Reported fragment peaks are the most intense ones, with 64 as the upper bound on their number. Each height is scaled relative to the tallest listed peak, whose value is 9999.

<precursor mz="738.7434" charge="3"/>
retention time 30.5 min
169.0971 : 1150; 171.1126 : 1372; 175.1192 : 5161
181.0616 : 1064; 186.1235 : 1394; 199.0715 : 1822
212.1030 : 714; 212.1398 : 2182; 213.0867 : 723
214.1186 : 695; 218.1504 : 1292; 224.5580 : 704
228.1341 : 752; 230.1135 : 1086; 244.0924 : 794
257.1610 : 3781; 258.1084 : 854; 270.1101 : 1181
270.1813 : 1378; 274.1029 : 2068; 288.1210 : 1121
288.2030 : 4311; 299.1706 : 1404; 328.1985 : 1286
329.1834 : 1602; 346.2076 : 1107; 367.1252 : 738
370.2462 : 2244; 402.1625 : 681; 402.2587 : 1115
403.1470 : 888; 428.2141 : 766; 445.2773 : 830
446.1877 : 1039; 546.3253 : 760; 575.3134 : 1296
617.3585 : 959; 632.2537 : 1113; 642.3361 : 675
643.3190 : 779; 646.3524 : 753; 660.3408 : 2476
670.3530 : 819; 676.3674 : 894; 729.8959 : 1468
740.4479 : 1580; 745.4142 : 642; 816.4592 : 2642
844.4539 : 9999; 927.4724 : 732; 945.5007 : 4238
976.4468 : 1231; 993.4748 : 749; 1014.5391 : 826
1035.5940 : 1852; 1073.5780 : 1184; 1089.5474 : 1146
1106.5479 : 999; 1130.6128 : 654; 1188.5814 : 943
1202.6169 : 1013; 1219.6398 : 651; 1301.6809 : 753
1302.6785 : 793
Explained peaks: 945.5007: y9+; 816.4592: y8+; 329.1834: y3-NH3+; 729.8959: y13++; 299.1706: b3+; 171.1126: b2+; 218.1504: y2+; 328.1985: y3-H2O+; 346.2076: y3+; 617.3585: y6+; 445.2773: y4+; 428.2141: b4+; 546.3253: y5+; 1130.6128: y10+; 745.4142: y7+
Shortlist: {"AVQEKVTTQVK[Carbamidomethyl]EAQATVQAK": 0.65, "AVQEK[Carbamidomethyl]VTTQVKEAQATVQAK": 0.10}
These differ only in where the modification sits.
Measured neutral mass: 2213.208 Da

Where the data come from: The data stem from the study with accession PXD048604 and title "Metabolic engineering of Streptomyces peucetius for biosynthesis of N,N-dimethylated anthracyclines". Sample: Streptomyces peucetius subsp. caesius. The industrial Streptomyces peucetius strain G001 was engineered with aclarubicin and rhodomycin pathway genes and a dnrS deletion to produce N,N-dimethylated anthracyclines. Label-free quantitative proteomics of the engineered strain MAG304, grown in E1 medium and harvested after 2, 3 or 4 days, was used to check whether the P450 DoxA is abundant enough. Digestion protease: trypsin. Precursors were fragmented using HCD; instrument: Q Exactive HF.